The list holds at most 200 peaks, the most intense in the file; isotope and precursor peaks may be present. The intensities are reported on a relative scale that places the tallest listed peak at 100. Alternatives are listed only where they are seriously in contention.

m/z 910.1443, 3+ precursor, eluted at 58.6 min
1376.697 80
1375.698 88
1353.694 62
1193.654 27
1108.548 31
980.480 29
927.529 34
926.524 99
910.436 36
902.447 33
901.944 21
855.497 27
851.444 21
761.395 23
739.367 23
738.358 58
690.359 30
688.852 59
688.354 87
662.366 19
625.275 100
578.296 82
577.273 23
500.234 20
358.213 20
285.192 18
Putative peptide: KN[Deamidated]GIAVTAVAPLGC[Carbamidomethyl]PGLQEILGGFC[Carbamidomethyl]GK (confidence 0.80)
Precursor neutral mass: 2727.411 Da
Ions assigned: 625.28 = y6, 688.35 = y13²⁺, 688.85 = y13²⁺+i, 738.36 = y7, 739.37 = y7+i, 851.44 = y8, 855.50 = b9, 901.94 = y17²⁺, 902.45 = y17²⁺+i, 926.52 = b10, 927.53 = b10+i, 980.48 = y9, 1108.55 = y10, 1353.69 = b14, 1375.70 = y13, 1376.70 = y13+i

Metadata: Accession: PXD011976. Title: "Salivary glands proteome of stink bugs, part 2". Source organism: Nezara viridula. Sample conditions: material: salivary glands; sex and stage: mature female; extract: soluble protein extract, trypsin digest. Cleaved with trypsin. Note that the instrument was Q Exactive Plus.